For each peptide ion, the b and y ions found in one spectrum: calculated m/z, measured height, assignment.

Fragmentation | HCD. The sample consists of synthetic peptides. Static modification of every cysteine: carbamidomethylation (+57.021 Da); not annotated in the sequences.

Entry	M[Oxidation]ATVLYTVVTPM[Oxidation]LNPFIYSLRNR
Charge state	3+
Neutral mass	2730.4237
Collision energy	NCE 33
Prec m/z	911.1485
• 175.119 = 33 y1
• 219.080 = 63 b2
• 320.127 = 47 b3
• 419.196 = 18 b4
• 532.280 = 19 b5
• 640.349 = 12 y10(2+)
• 818.935 = 31 y13(2+)
• 869.459 = 15 y14(2+)
• 918.993 = 38 y15(2+)
• 968.527 = 40 y16(2+)
• 1019.051 = 52 y17(2+)
• 1068.595 = 100 y8
• 1100.583 = 65 y18(2+)
• 1157.125 = 38 y19(2+)
• 1206.659 = 19 y20(2+)

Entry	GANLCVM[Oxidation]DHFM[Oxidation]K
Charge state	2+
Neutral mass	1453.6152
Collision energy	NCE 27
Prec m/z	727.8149
• 129.066 = 11 b2
• 147.113 = 18 y1
• 243.109 = 94 b3
• 294.148 = 26 y2
• 356.193 = 44 b4
• 441.217 = 22 y3
• 516.224 = 18 b5
• 550.222 = 19 y8(2+)
• 578.276 = 24 y4
• 606.764 = 45 y9(2+)
• 615.292 = 5 b6
• 654.762 = 4 b11(2+)
• 693.302 = 21 y5
• 699.304 = 12 y11(2+)
• 840.338 = 46 y6
• 877.354 = 3 b8
• 939.406 = 61 y7
• 1014.413 = 14 b9
• 1099.437 = 100 y8
• 1161.482 = 14 b10
• 1212.521 = 25 y9
• 1308.517 = 6 b11
• 1326.564 = 5 y10

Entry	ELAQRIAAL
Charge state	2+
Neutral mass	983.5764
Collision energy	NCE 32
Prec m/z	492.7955
• 132.102 = 39 y1
• 203.139 = 29 y2
• 243.134 = 14 b2
• 314.171 = 2 b3
• 543.361 = 17 y5
• 598.331 = 10 b5
• 671.420 = 27 y6
• 711.415 = 6 b6
• 742.457 = 100 y7
• 782.452 = 15 b7
• 853.489 = 14 b8
• 855.541 = 5 y8

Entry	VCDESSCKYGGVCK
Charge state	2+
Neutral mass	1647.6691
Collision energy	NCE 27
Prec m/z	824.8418
• 147.113 = 5 y1
• 260.106 = 34 b2
• 307.143 = 48 y2
• 375.133 = 19 b3
• 504.176 = 10 b4
• 520.255 = 25 y5
• 637.779 = 26 y11(2+)
• 683.318 = 30 y6
• 695.292 = 41 y12(2+)
• 775.308 = 100 y13(2+)
• 811.413 = 16 y7
• 971.444 = 23 y8
• 1058.476 = 27 y9
• 1129.429 = 9 b9
• 1145.508 = 44 y10
• 1243.472 = 5 b11
• 1274.550 = 16 y11
• 1342.540 = 23 b12
• 1389.577 = 56 y12

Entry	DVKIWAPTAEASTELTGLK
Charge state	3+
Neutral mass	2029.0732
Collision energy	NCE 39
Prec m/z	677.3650
• 147.113 = 46 y1
• 215.103 = 17 b2
• 260.197 = 21 y2
• 317.218 = 58 y3
• 343.198 = 16 b3
• 405.729 = 8 b7(2+)
• 418.266 = 75 y4
• 456.282 = 39 b4
• 531.350 = 50 y5
• 642.361 = 31 b5
• 660.393 = 35 y6
• 713.398 = 100 b6
• 761.440 = 38 y7
• 848.472 = 79 y8
• 911.499 = 10 b8
• 919.509 = 49 y9
• 982.536 = 10 b9
• 1048.552 = 24 y10
• 1119.589 = 14 y11
• 1220.637 = 5 y12

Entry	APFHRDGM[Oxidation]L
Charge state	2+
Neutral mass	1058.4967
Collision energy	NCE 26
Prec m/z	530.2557
• 132.102 = 1 y1
• 169.097 = 19 b2
• 279.137 = 2 y2
• 316.166 = 7 b3
• 336.159 = 1 y3
• 362.680 = 1 b6(2+)
• 372.677 = 9 y6(2+)
• 391.191 = 2 b7(2+)
• 446.211 = 26 y7(2+)
• 453.224 = 5 b4
• 464.708 = 27 b8(2+)
• 494.737 = 100 y8(2+)
• 607.287 = 15 y5
• 609.326 = 4 b5
• 724.353 = 3 b6
• 744.346 = 33 y6
• 781.374 = 2 b7
• 891.414 = 35 y7
• 928.409 = 2 b8
• 988.467 = 4 y8

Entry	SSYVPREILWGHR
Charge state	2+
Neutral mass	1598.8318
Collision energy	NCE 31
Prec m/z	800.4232
• 175.119 = 100 y1
• 312.178 = 7 y2
• 338.135 = 38 b3
• 369.199 = 8 y3
• 410.203 = 6 b7(2+)
• 437.203 = 7 b4
• 555.279 = 14 y4
• 582.325 = 21 y9(2+)
• 668.363 = 6 y5
• 713.391 = 11 y11(2+)
• 781.447 = 11 y6
• 819.400 = 5 b7
• 910.489 = 10 y7
• 932.484 = 5 b8
• 1045.568 = 10 b9
• 1163.643 = 5 y9
• 1231.647 = 8 b10
• 1288.668 = 19 b11
• 1425.727 = 27 b12

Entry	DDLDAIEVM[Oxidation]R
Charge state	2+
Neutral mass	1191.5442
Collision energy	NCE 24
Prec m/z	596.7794
• 175.119 = 6 y1
• 231.061 = 32 b2
• 322.154 = 12 y2
• 332.178 = 1 y5(2+)
• 344.145 = 26 b3
• 367.697 = 1 y6(2+)
• 421.223 = 22 y3
• 425.210 = 1 y7(2+)
• 459.172 = 37 b4
• 481.752 = 18 y8(2+)
• 530.209 = 49 b5
• 539.266 = 1 y9(2+)
• 550.265 = 100 y4
• 643.293 = 14 b6
• 663.349 = 77 y5
• 734.387 = 64 y6
• 772.336 = 5 b7
• 849.413 = 91 y7
• 871.404 = 2 b8
• 962.498 = 10 y8
• 1018.440 = 1 b9

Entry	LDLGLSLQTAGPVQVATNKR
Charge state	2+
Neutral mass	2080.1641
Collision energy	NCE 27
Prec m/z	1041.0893
• 175.119 = 13 y1
• 399.224 = 20 b4
• 417.257 = 10 y3
• 512.308 = 13 b5
• 518.305 = 13 y4
• 589.342 = 27 y5
• 599.340 = 11 b6
• 688.410 = 14 y6
• 785.439 = 26 y15(2+)
• 816.469 = 13 y7
• 841.981 = 11 y16(2+)
• 870.492 = 20 y17(2+)
• 927.034 = 100 y18(2+)
• 941.530 = 9 b9
• 1012.567 = 46 b10
• 1012.590 = 46 y9
• 1069.611 = 97 y10
• 1140.648 = 43 y11
• 1241.696 = 57 y12
• 1369.755 = 47 y13
• 1569.871 = 23 y15

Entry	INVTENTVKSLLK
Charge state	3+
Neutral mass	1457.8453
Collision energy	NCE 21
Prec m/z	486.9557
• 147.113 = 2 y1
• 228.134 = 32 b2
• 260.197 = 1 y2
• 327.203 = 6 b3
• 344.242 = 1 y6(2+)
• 373.281 = 1 y3
• 394.766 = 1 y7(2+)
• 428.250 = 1 b4
• 451.787 = 2 y8(2+)
• 460.313 = 1 y4
• 516.308 = 13 y9(2+)
• 543.793 = 1 b10(2+)
• 557.293 = 1 b5
• 566.832 = 52 y10(2+)
• 588.408 = 1 y5
• 600.335 = 1 b11(2+)
• 616.366 = 100 y11(2+)
• 656.877 = 1 b12(2+)
• 673.388 = 76 y12(2+)
• 687.476 = 1 y6
• 788.524 = 1 y7
• 902.567 = 1 y8
• 1031.609 = 1 y9
• 1086.579 = 1 b10
• 1132.657 = 1 y10
• 1199.663 = 1 b11

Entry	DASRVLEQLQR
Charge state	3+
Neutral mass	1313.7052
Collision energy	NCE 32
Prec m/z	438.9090
• 175.119 = 29 y1
• 187.071 = 12 b2
• 208.634 = 2 y3(2+)
• 215.606 = 3 b4(2+)
• 265.140 = 2 b5(2+)
• 272.664 = 1 y4(2+)
• 303.178 = 25 y2
• 321.682 = 1 b6(2+)
• 386.203 = 1 b7(2+)
• 416.262 = 38 y3
• 430.204 = 16 b4
• 521.312 = 5 y8(2+)
• 529.273 = 24 b5
• 544.320 = 37 y4
• 564.828 = 100 y9(2+)
• 600.346 = 12 y10(2+)
• 642.357 = 16 b6
• 673.363 = 21 y5
• 771.400 = 15 b7
• 786.447 = 5 y6
• 885.515 = 3 y7
• 899.458 = 6 b8

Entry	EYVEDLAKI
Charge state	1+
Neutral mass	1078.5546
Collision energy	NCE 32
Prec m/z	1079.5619
• 260.197 = 69 y2
• 293.113 = 88 b2
• 331.234 = 42 y3
• 392.182 = 60 b3
• 444.318 = 44 y4
• 521.224 = 31 b4
• 559.345 = 33 y5
• 636.251 = 100 b5
• 688.388 = 34 y6
• 749.335 = 52 b6
• 787.456 = 16 y7
• 820.372 = 41 b7
• 948.467 = 9 b8
• 950.519 = 8 y8